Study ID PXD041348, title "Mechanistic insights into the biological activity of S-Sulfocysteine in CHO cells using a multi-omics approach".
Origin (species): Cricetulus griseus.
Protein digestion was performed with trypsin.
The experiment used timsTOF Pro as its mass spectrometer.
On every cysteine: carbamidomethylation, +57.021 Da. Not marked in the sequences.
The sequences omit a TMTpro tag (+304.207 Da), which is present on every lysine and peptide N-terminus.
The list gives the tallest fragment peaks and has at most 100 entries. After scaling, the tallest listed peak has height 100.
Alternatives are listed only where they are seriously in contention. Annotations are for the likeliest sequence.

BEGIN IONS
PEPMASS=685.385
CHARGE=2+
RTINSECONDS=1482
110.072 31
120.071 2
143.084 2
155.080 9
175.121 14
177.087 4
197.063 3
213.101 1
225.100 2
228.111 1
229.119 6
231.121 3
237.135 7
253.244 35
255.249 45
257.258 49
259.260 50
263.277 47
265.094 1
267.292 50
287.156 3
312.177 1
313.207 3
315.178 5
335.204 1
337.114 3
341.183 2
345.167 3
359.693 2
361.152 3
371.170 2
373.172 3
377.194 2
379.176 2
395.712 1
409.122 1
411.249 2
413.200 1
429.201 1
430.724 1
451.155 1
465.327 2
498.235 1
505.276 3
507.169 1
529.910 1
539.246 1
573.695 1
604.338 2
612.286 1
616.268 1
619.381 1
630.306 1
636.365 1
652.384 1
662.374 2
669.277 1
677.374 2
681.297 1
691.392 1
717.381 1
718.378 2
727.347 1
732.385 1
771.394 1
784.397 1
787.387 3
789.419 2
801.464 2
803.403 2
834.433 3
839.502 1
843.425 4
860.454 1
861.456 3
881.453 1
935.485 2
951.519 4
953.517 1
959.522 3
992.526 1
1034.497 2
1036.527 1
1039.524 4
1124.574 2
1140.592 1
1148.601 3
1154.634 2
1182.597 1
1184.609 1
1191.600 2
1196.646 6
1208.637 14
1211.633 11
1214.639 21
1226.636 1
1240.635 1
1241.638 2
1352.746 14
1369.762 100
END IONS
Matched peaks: 175.12 (y1), 312.18 (y2), 411.25 (y3), 652.38 (y6), 951.52 (y9), 604.34 (b3), 718.38 (b4), 789.42 (b5), 860.45 (b6), 959.52 (b7), 771.39 (b5-H2O), 843.43 (b6-NH3), 1369.76 (precursor), 110.07 (immonium H)
Proposed peptide: NGQNAAVVHR
Reliability: 90%
Modifications: only the fixed ones; Chemical formula: C51[13C]7H97N19[15N]2O17; Share of listed intensity explained: 25%; Bond coverage: 8 of 9; Stretches of unproven order: G2-Q3